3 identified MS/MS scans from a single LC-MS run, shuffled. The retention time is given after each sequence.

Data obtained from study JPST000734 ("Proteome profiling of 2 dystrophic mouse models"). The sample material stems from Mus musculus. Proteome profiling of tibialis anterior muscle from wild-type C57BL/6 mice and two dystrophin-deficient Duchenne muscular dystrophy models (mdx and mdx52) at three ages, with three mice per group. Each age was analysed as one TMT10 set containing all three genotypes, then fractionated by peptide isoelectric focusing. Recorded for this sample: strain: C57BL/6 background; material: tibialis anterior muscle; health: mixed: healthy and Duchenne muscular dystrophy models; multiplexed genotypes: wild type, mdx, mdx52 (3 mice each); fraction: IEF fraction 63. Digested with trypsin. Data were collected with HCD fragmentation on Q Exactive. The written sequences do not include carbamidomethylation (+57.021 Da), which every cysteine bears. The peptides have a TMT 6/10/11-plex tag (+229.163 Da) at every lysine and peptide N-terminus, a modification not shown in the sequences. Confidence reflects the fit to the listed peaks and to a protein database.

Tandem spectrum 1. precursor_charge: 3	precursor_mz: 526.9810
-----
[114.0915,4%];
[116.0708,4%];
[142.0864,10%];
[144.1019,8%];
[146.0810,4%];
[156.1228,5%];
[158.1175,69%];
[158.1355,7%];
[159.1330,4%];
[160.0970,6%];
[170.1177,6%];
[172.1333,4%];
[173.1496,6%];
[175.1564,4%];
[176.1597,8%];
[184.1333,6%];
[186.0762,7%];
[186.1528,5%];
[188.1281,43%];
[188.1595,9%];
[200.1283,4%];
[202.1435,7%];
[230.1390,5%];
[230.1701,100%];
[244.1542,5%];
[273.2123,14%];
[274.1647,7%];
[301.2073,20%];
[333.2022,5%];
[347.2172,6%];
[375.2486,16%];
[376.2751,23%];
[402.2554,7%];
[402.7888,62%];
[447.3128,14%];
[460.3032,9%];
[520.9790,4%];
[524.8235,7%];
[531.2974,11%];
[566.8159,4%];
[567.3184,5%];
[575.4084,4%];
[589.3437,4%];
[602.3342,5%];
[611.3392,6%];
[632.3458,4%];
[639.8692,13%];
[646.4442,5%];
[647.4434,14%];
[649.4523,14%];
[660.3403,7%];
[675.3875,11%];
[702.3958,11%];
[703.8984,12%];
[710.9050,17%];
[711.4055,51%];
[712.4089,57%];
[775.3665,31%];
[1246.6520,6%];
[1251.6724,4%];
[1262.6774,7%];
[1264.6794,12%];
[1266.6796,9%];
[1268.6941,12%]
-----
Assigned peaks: y1 = 376.2751, y2 = 447.3128, y3++ = 402.7888, y4++ = 460.3032, y5++ = 524.8235, y6++ = 589.3437, y7++ = 639.8692, b1 = 301.2073, b2 = 402.2554, b3 = 531.2974, b4 = 660.3403, b5 = 775.3665, b6++ = 566.8159, b7++ = 602.3342, a1 = 273.2123, a4 = 632.3458, precursor-H2O+++ = 520.9790, tag ion = 230.1701, b6++ iso1 = 567.3184
Best candidate: ATEEDKAK - 99%
Retention time: 17.7 min

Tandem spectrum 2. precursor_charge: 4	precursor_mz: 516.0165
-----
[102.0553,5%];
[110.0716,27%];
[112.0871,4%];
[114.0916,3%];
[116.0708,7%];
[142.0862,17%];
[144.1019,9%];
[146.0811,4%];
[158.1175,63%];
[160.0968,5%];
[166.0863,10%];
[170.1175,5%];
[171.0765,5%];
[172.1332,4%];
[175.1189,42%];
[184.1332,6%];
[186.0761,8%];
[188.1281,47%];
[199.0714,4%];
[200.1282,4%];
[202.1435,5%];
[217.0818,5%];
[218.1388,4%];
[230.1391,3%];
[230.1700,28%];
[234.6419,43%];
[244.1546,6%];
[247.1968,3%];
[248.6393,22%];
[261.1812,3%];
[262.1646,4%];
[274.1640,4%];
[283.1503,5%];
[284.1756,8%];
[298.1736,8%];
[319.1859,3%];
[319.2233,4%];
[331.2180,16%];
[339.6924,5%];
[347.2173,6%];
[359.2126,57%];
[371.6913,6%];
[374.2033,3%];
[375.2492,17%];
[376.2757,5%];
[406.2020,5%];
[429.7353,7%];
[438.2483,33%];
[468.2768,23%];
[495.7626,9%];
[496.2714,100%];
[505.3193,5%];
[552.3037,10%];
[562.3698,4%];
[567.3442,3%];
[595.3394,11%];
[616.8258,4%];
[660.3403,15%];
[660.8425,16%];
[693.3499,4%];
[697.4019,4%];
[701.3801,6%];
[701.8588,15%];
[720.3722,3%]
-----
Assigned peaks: y1 = 175.1189, y5++ = 438.2483, y6++ = 495.7626, y7++ = 552.3037, y8++ = 616.8258, y9++ = 660.3403, b1 = 359.2126, b2 = 496.2714, b2++ = 248.6393, b3 = 595.3394, b3++ = 298.1736, b4++ = 371.6913, y5-NH3++ = 429.7353, b5-H2O++ = 406.2020, a1 = 331.2180, a2 = 468.2768, a3 = 567.3442, SE-H2O internal = 199.0714, SE internal = 217.0818, DNNK internal = 701.3801, imm. E = 102.0553, imm. H = 110.0716, imm. R-NH3 = 112.0871, tag ion = 230.1700, y9++ iso1 = 660.8425
Best candidate: EHVM(+15.99)SEIDNNKDR - 99%
Retention time: 17.5 min

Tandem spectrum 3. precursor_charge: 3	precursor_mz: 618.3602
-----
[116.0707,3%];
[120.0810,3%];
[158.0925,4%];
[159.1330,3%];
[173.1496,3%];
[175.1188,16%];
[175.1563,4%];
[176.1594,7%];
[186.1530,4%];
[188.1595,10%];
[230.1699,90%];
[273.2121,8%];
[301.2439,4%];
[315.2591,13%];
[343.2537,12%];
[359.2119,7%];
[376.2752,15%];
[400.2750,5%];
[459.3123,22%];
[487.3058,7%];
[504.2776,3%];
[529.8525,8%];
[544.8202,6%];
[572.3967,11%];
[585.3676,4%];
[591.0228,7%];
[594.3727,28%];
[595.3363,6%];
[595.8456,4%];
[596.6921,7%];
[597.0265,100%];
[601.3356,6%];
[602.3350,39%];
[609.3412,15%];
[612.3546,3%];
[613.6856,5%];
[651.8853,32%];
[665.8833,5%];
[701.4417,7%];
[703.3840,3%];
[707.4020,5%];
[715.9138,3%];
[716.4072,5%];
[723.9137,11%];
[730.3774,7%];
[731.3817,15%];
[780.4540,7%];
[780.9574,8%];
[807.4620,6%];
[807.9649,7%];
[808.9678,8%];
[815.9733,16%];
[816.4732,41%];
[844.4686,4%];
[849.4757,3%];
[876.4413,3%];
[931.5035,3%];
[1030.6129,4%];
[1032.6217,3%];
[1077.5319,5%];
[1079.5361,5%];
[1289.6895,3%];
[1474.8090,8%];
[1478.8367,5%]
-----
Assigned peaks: y1 = 376.2752, y9+++ = 504.2776, b1 = 343.2537, b2 = 400.2750, b3 = 487.3058, b4 = 602.3350, b5 = 731.3817, b6++ = 544.8202, b7++ = 609.3412, b8++ = 665.8833, y3-CH4SO = 572.3967, y4-CH4SO = 701.4417, a1 = 315.2591, a3 = 459.3123, a5 = 703.3840, precursor-CH4SO+++ = 597.0265, precursor-H2O+++ = 612.3546, tag ion = 230.1699
Best candidate: LGSDEKEIM(+15.99)K - 99%
Retention time: 33.0 min